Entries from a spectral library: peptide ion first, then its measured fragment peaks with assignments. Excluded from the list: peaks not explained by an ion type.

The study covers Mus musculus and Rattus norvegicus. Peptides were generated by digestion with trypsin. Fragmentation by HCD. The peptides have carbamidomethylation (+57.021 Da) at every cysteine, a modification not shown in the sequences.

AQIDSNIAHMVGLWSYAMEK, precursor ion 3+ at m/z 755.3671
101.071 44 Q immonium
102.055 28 E immonium
104.053 46 M immonium
110.071 108 H immonium
129.102 97 y1-H2O
130.065 42 y2-NH3++
130.086 54 y1-NH3
136.075 156 Y immonium
147.112 104 y1
157.133 29 internal-IA-CO
159.091 160 W immonium
172.108 55 a2
183.076 464 b2-NH3
185.128 33 internal-IA
200.103 999 b2
201.123 27 internal-ID-CO
202.080 34 internal-SN
209.103 27 internal-AH
229.118 50 internal-ID
258.144 71 y2-H2O
261.088 30 internal-ME
269.106 38 internal-HM
274.121 30 internal-WS
276.156 105 y2
313.186 55 b3
315.167 23 internal-SNI
317.109 46 internal-DSN
322.138 26 internal-SYA
340.145 42 internal-AHM
407.195 114 y3
430.192 68 internal-IDSN
478.233 106 y4
610.299 20 b12-H2O++
641.291 90 y5
726.341 69 y12++
728.327 143 y6
753.361 26 y13-NH3++
875.419 53 y15++
914.402 144 y7
918.932 101 y16++
976.458 166 y17++
1024.481 36 y18-NH3++
1027.490 55 y8
1032.999 199 y18++
1033.498 327 y18++ 13C
1084.507 228 y9
1088.509 36 y19-NH3++
1089.009 69 y19-NH3++ 13C
1166.569 37 y10-NH3
1183.574 166 y10
1237.580 26 b12
1314.612 133 y11
1451.663 99 y12
1522.712 69 y13
1523.708 73 y13 13C
Confidence: 0.99

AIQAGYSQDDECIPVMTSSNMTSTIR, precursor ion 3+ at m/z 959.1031
101.071 129 Q immonium
133.042 345 C(cam) immonium
157.133 124 a2
158.091 101 y1-NH3
175.118 485 y1
185.128 98 b2
313.186 260 b3
328.167 199 internal-PVM
429.215 104 internal-PVMT
441.242 139 b5
476.280 203 y4
577.327 232 y5
604.309 171 b6
691.340 108 b7
703.841 126 y13-H2O++
708.368 99 y6
712.846 186 y13++
713.350 310 y13++ 13C
819.386 105 b8
822.404 259 y7
823.417 96 y7 13C
909.440 347 y8
996.475 437 y9
1097.519 648 y10
1178.500 114 b11
1228.566 593 y11
1338.542 153 b12
1424.685 826 y13
1425.683 999 y13 13C
Confidence: 0.99

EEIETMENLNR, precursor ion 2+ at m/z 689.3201
102.055 368 a1
104.053 70 M immonium
112.087 90 R-NH3 immonium
157.108 177 y1-H2O
175.119 638 y1
231.097 391 a2
241.081 237 b2-H2O
259.091 834 b2
272.133 69 y2-NH3
289.162 178 y2
354.164 210 b3-H2O
372.178 104 b3
402.247 104 y3
516.288 306 y4
584.259 93 b5-H2O
628.310 81 y5-NH3
645.329 486 y5
776.369 573 y6
860.398 65 y7-NH3
877.414 999 y7
988.439 219 y8-H2O
1006.459 869 y8
1119.541 315 y9
Confidence: 0.99

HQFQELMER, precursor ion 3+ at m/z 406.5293
101.071 107 Q immonium
102.055 184 E immonium
104.053 163 M immonium
110.071 395 H immonium
120.081 999 F immonium
158.091 43 y1-NH3
175.118 780 y1
249.097 69 b2-NH3
266.124 254 b2
276.134 56 internal-QF
286.148 50 y2-H2O
287.134 59 y2-NH3
304.161 145 y2
395.181 155 b3-H2O
413.192 127 b3
435.201 509 y3
541.250 96 b4
548.285 214 y4
653.263 63 b5-NH3
670.292 122 b5
677.322 78 y5
Confidence: 0.99

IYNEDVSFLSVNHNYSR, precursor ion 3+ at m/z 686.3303
102.055 274 E immonium
110.071 74 H immonium
120.081 119 F immonium
136.076 999 Y immonium
175.119 295 y1
249.159 835 a2
262.151 79 y2
277.154 225 b2
359.119 256 internal-NED
391.196 59 b3
425.215 58 y3
458.184 71 internal-NEDV
488.730 96 y8++
539.257 155 y4
545.273 84 y9++
618.807 113 y10++
662.326 217 y11++
676.313 150 y5
711.859 152 y12++
769.366 123 y13++
790.355 313 y6
833.892 80 y14++
882.400 80 y15-NH3++
889.430 164 y7
890.913 150 y15++
891.419 197 y15++ 13C
963.938 61 y16-NH3++
972.453 95 y16++
976.458 582 y8
1089.540 306 y9
1236.610 205 y10
1323.644 316 y11
Confidence: 0.99